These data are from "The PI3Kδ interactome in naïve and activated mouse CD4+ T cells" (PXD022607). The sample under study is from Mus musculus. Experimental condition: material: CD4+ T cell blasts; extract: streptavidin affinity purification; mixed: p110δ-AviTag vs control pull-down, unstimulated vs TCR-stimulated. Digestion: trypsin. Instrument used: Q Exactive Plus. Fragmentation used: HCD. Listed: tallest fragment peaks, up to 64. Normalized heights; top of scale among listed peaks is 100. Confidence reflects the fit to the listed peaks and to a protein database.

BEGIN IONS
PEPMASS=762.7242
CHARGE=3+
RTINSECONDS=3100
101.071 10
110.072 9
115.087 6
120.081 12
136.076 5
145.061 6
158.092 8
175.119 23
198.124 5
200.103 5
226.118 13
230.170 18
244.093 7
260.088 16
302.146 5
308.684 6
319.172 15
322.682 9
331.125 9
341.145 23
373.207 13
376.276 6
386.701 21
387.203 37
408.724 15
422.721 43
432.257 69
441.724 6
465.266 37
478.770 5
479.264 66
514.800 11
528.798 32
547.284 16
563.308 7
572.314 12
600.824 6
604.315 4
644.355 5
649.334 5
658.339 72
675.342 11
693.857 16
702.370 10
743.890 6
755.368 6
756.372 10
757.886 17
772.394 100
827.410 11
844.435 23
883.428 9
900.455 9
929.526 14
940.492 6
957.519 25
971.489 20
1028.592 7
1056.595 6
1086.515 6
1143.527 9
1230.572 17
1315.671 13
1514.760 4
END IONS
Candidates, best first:
  (+229.16)-REEEALVSGDAQPQDLGSR (confidence 90%)
Chemical formula: C91[13C]4H157N28[15N]O36; Share of listed intensity explained: 85%; Bond coverage: 15 of 18; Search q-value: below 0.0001; Protein match: E3 SUMO-protein ligase CBX4 (Cbx4, O55187); Position in protein: 329-347; Organism: Mus musculus; Observed mass: 2285.151 Da
Peak labels: 101.071 -> immonium Q, 145.061 -> internal SG, 158.092 -> y1-NH3, 175.119 -> y1, 198.124 -> internal QP-CO, 200.103 -> internal AQ, 226.118 -> internal QP, 230.170 -> intact tag, 244.093 -> internal QD, 260.088 -> internal SGD, 302.146 -> y3-NH3, 319.172 -> y3, 322.682 -> b3^2+, 331.125 -> internal SGDA, 341.145 -> internal PQD, 386.701 -> y7^2+, 387.203 -> b4^2+, 422.721 -> b5^2+, 432.257 -> y4, 441.724 -> y8-H2O^2+, 479.264 -> b6^2+, 528.798 -> b7^2+, 547.284 -> y5, 563.308 -> b8-H2O^2+, 572.314 -> b8^2+, 600.824 -> b9^2+, 644.355 -> b3, 649.334 -> b10-H2O^2+, 658.339 -> b10^2+, 675.342 -> y6, 693.857 -> b11^2+, 755.368 -> y7-NH3, 756.372 -> b4-NH3, 757.886 -> b12^2+, 772.394 -> y7, 827.410 -> b5-NH3, 844.435 -> b5, 883.428 -> y8-NH3, 900.455 -> y8, 929.526 -> a6, 940.492 -> b6-NH3, 957.519 -> b6, 971.489 -> y9, 1028.592 -> a7, 1056.595 -> b7, 1086.515 -> y10, 1230.572 -> y12, 1315.671 -> b10, 1514.760 -> b12